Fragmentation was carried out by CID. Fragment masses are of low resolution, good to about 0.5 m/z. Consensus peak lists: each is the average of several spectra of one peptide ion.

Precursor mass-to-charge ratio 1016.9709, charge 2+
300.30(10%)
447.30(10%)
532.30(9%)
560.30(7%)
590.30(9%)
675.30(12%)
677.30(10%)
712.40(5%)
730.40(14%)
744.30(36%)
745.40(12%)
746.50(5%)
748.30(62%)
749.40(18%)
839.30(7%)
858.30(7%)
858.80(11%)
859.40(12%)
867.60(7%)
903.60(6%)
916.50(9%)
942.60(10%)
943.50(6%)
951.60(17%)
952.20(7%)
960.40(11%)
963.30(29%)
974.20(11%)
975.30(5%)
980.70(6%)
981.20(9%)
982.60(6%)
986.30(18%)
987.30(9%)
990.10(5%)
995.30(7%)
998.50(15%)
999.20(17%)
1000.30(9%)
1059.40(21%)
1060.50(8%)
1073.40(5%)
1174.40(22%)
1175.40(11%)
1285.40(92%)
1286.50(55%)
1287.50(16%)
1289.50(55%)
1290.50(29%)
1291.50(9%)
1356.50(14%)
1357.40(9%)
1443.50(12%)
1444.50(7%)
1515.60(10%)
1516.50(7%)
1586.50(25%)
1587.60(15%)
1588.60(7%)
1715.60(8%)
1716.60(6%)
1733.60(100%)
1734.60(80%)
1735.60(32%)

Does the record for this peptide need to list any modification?
No, nothing to report.

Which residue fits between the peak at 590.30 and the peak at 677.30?
Gap: 87.00 | Match: serine (S) | Residue mass: 87.03

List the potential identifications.
#1 TDKSSASAPDVDDPEAFPAL, probability 99%

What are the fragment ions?
300.30 y3
447.30 y4
590.30 b6
677.30 b7
730.40 b8-H2O
744.30 y7
745.40 y7 isotope
748.30 b8
749.40 b8 isotope
859.40 y8
951.60 b19^2+
960.40 b10
974.20 y9
975.30 y9 isotope
1059.40 b11
1060.50 b11 isotope
1073.40 y10
1174.40 b12
1175.40 b12 isotope
1285.40 y12
1286.50 y12 isotope
1289.50 b13
1290.50 b13 isotope
1356.50 y13
1357.40 y13 isotope
1443.50 y14
1444.50 y14 isotope
1515.60 b15
1516.50 b15 isotope
1586.50 b16
1587.60 b16 isotope
1715.60 b17-H2O
1733.60 b17
1734.60 b17 isotope

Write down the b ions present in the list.
b6, b7, b8, b10, b11, b12, b13, b15, b16, b17 and b19.

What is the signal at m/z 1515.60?
Identity of m/z 1515.60: b15 - the first 15 residues (TDKSSASAPDVDDPE), charge 1+.